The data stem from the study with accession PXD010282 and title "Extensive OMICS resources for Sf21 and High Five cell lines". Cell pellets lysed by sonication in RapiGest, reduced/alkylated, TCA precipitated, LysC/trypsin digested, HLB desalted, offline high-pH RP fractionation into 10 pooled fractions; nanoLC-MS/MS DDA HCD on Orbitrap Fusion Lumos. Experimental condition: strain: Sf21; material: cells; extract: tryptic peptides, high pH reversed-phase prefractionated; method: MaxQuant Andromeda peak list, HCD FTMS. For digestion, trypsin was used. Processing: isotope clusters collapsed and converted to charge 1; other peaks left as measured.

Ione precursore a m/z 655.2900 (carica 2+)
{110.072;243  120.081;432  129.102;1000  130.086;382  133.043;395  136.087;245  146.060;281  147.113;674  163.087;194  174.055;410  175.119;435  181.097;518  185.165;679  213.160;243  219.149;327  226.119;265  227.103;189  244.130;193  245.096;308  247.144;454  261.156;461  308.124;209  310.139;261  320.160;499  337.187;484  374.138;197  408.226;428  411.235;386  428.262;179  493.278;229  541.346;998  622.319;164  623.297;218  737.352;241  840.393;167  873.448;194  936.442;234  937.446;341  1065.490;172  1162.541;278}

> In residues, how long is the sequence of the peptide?
11 residues long.

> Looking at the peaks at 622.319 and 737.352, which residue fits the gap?
A difference of 115.033 is observed; it matches aspartate (D), residue mass 115.027.

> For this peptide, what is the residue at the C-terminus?
K = lysine.

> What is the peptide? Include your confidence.
M[Oxidation]PEAQDEGVW[Trp->Kynurenin]K [fairly confident, 90%]

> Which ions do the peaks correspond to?
129.102 -> y1-H2O, 147.113 -> y1, 181.097 -> b2-CH4SO, 320.160 -> y2-NH3, 337.187 -> y2, 130.086 -> y1-NH3, 245.096 -> b2, 1162.541 -> y10, 310.139 -> b3-CH4SO, 737.352 -> y6, 936.442 -> y8, 493.278 -> y4, 374.138 -> b3, 1065.490 -> y9, 622.319 -> y5

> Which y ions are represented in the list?
y1, y2, y4, y5, y6, y8, y9 and y10.

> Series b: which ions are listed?
b2 and b3.

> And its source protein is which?
MOB kinase activator-like 4 (LOC118267007, A0A9R0E438, Spodoptera frugiperda), residues 59 to 69; number of other genes with the same peptide: 2.